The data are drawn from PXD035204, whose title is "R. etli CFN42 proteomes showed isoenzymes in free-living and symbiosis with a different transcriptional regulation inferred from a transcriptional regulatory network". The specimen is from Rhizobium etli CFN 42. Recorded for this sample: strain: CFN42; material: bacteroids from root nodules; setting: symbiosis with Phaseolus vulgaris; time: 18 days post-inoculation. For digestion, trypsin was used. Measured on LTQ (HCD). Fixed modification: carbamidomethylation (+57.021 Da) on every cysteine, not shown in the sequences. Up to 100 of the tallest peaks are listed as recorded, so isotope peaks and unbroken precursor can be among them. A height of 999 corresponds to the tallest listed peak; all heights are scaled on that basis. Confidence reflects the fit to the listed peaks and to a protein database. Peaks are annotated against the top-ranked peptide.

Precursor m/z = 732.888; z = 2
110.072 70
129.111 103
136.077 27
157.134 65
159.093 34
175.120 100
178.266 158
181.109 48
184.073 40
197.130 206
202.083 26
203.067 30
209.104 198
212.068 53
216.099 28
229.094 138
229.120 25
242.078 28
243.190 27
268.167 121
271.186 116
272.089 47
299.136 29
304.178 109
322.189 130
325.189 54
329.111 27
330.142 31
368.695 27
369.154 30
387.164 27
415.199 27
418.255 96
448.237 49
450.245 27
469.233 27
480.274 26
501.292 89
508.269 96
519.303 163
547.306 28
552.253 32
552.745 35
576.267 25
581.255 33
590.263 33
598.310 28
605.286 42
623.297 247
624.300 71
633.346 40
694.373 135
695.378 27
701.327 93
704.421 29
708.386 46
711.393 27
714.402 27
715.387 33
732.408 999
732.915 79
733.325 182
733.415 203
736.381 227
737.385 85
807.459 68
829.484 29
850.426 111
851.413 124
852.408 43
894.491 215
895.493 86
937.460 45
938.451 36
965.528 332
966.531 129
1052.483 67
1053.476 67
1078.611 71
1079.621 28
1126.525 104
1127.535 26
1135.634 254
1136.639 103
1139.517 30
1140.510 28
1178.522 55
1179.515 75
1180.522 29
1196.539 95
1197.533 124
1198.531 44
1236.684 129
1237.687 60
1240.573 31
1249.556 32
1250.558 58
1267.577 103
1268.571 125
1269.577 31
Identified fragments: 175.120: y1; 448.237: y4; 547.306: y5; 694.373: y6; 807.459: y7; 894.491: y8; 965.528: y9; 1078.611: y10; 1135.634: y11; 1236.684: y12; 229.094: b2; 330.142: b3; 387.164: b4; 212.068: b2-NH3; 369.154: b4-H2O; 695.378: y6 M+1; 895.493: y8 M+1; 966.531: y9 M+1; 1079.621: y10 M+1; 1136.639: y11 M+1; 1237.687: y12 M+1
Best hit: NNTGLASIFVAAMR
Reliability: confident, 99%
Other contenders: none close
Modifications: none | Molecular formula: C63H105N19O19S | Calculated mass: 1463.7555 Da | Backbone bonds with an ion: 10 of 13 | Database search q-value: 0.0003 | Species: Rhizobium etli | Measured neutral mass: 1463.761 Da | Residues the ladder does not order: A11-M13